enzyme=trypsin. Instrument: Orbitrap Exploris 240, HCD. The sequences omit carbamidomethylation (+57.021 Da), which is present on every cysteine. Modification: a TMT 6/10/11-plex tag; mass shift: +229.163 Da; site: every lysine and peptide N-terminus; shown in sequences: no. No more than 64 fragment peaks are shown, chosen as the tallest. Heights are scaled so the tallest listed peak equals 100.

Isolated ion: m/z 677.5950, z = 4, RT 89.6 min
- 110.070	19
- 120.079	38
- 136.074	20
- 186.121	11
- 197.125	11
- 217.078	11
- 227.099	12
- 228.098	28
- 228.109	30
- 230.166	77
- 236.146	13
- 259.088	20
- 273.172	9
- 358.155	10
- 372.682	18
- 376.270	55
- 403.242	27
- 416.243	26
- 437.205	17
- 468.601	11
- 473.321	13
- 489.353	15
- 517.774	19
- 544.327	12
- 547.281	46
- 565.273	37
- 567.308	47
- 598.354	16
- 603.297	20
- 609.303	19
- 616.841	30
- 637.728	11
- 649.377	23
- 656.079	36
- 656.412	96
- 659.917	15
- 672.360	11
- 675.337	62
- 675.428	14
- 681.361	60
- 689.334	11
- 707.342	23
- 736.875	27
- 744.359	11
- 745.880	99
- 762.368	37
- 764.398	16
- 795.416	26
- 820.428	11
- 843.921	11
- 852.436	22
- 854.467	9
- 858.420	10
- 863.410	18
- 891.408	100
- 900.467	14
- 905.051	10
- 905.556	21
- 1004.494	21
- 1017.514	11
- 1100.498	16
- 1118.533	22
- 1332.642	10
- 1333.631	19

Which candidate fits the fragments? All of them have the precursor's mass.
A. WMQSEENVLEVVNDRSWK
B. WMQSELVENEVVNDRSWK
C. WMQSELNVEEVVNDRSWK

Choice C (WMQSELNVEEVVNDRSWK).

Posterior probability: 99%
Fragment ions:
376.27,y1
649.38,y3
403.24,y4 2+
517.77,y6 2+
567.31,y7 2+
616.84,y8 2+
681.36,y9 2+
745.88,y10 2+
795.42,y11 2+
852.44,y12 2+
416.24,b1
547.28,b2
675.34,b3
762.37,b4
891.41,b5
1004.49,b6
1118.53,b7
1017.51,y6-NH3
672.36,y9-H2O 2+
736.88,y10-H2O 2+
843.92,y12-NH3 2+
900.47,y13-NH3 2+
744.36,b4-H2O
863.41,a5
217.08,internal SE
259.09,internal EE
358.16,internal VEE
230.17,intact tag